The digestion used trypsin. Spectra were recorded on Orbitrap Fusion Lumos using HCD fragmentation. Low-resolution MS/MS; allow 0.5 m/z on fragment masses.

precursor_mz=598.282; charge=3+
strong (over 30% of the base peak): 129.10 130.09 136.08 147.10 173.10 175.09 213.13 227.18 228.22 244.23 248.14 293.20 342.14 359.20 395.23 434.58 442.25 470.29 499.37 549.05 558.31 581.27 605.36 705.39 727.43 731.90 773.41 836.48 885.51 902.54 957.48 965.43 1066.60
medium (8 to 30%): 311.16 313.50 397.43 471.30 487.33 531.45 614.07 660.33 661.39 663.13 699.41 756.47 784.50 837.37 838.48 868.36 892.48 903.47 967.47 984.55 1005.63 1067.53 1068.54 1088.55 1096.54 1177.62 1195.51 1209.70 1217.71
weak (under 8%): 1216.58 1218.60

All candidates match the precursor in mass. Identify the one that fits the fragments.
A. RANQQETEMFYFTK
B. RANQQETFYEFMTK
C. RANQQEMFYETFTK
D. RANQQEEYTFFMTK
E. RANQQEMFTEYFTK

Option A, RANQQETEMFYFTK. b and y ions matched: 17 for A, 10 for B, 13 for C, 9 for D and 13 for E.

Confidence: 99%
Assignments: {"136.08": "Y immonium", "129.10": "a1 or y1-H2O", "470.29": "b4", "727.43": "b6", "342.14": "b3", "705.39": "y5", "248.14": "y2", "558.31": "y4", "395.23": "y3", "147.10": "y1", "836.48": "y6", "1066.60": "y8", "581.27": "b5-NH3", "957.48": "b8", "965.43": "y7", "773.41": "b12^2", "471.30": "b4 M+1", "699.41": "a6", "837.37": "y6 M+1", "1088.55": "b9", "1067.53": "y8 M+1", "1195.51": "y9"}